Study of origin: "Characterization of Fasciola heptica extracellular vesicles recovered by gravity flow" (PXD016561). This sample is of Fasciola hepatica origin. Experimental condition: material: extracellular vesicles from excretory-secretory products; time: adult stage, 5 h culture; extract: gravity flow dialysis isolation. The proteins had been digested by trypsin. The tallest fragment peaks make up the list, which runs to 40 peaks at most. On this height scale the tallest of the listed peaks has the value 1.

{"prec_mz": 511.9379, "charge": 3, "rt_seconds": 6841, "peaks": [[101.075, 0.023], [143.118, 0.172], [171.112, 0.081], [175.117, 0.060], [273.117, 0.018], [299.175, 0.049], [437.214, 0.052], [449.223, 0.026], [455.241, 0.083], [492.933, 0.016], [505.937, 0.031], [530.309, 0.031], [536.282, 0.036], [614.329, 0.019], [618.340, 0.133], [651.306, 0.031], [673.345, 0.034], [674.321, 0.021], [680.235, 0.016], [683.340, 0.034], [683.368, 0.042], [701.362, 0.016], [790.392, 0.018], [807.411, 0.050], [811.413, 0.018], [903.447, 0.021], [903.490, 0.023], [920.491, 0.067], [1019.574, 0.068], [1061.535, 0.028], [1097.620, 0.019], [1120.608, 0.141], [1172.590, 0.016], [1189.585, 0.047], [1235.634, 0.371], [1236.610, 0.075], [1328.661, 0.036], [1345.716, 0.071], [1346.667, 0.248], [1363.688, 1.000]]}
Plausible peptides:
#1 GLQDTVLRDVFDR (prob. 99%)
Modified residues: none; Chemical formula: C66H108N20O22; Calculated mass: 1532.7947 Da; Error: -1.8 ppm; Explained intensity: 77%; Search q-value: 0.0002; Precursor neutral mass: 1532.792 Da
Fragment ions:
143.118,a2
171.112,b2
175.117,y1
273.117,y2-17
299.175,b3
437.214,y3
492.933,y12^3
505.937,parent-18^3
536.282,y4
614.329,b11-17^2
651.306,y5
673.345,y11-18^2
790.392,y6-17
807.411,y6
920.491,y7
1019.574,y8
1120.608,y9
1235.634,y10
1346.667,y11-17
1363.688,y11